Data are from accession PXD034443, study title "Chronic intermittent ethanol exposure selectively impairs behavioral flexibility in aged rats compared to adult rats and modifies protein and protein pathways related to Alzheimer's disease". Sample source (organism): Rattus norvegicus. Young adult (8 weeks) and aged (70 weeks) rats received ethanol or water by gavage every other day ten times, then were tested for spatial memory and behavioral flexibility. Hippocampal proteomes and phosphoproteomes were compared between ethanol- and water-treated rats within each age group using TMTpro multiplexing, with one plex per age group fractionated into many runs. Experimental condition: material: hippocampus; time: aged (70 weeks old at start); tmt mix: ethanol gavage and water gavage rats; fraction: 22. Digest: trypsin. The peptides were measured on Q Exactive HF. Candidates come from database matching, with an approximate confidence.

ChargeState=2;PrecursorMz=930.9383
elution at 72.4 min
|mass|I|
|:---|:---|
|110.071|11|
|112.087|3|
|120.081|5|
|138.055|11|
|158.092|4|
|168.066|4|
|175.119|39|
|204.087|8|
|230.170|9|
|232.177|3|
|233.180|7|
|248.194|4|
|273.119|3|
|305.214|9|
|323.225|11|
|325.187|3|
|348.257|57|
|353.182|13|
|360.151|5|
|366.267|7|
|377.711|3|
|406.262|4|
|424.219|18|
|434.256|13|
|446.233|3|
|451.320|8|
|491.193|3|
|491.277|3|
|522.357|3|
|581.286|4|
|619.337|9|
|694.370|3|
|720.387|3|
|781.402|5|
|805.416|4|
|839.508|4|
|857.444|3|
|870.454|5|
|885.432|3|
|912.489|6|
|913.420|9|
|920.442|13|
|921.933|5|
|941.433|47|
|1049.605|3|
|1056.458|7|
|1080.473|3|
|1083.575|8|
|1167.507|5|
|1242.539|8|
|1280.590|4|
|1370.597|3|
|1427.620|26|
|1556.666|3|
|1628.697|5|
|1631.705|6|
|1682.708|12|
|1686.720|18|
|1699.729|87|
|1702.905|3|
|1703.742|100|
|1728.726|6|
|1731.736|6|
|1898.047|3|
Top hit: [TMTpro]-EGQWDC[Carbamidomethyl]SLC[Carbamidomethyl]FVR
Estimated confidence: near certain
PTMs: a TMTpro tag on the N-terminus, carbamidomethylation on C6 and carbamidomethylation on C9 | Formula: C74[13C]7H122N20[15N]2O24S2 | Intensity explained: 32% | Cleavages seen: 9 of 11 | From protein: E3 SUMO-protein ligase RanBP2 (Ranbp2, A0A8I5YC36) | Organism: Rattus norvegicus
What each peak is: 175.119 -> y1 +R; 581.286 -> y4 +C[Carbamidomethyl]FV; 694.370 -> y5 +L; 781.402 -> y6 +S; 941.433 -> y7 +C[Carbamidomethyl]; 1056.458 -> y8 +D; 1242.539 -> y9 +W; 1370.597 -> y10 +Q; 1427.620 -> y11 +G; 434.256 -> b1 +[TMTpro]-E; 491.277 -> b2 +G; 619.337 -> b3 +Q; 805.416 -> b4 +W; 920.442 -> b5 +D; 1080.473 -> b6 +C[Carbamidomethyl]; 1167.507 -> b7 +S; 1280.590 -> b8 +L; 158.092 -> y1-NH3; 406.262 -> a1; 921.933 -> prec-H2O²⁺; 112.087 -> R-NH3 immonium; 120.081 -> F immonium; 305.214 -> cleaved tag